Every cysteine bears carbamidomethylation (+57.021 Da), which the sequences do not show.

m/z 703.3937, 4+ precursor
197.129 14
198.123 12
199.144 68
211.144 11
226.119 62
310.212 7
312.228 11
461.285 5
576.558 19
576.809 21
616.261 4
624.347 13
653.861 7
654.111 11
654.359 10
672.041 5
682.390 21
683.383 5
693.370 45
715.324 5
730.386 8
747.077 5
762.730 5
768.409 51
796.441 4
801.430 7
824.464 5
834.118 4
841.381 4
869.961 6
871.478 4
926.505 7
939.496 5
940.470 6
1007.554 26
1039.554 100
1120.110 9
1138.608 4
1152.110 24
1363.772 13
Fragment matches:
197.129,int(PV)
198.123,int(PQ-28)
199.144,b2
211.144,int(LP)
226.119,int(PQ)
310.212,int(VLP)
312.228,b3
461.285,y4
616.261,int(PEIM[Oxidation]E)
624.347,y5
653.861,y23^4+
654.111,y23^4+ 13C
654.359,y23^4+ 13C2
682.390,y12^2+
693.370,y18^3+
768.409,y20^3+
796.441,y14^2+
801.430,y21^3+
824.464,y7
869.961,y15^2+
871.478,y23^3+
926.505,y16^2+
939.496,y8
1007.554,y18-64^2+
1039.554,y18^2+
1120.110,y20-64^2+
1152.110,y20^2+
1363.772,y12
Shortlist:
#1 VVLPVPQPEIM[Oxidation]EVPKAKDTVYTKGR: firm, 99%
PTMs: oxidation on M11 | Chemical formula: C127H212N32O37S | Neutral mass: 2809.546 Da

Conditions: Organism: Homo sapiens. Breast milk peptide extracts analysed by HPLC-high resolution MS/MS on a Q Exactive instrument; peptides matched to bovine milk proteins. Sample conditions: material: breast milk. The technique used to fragment the peptides was HCD.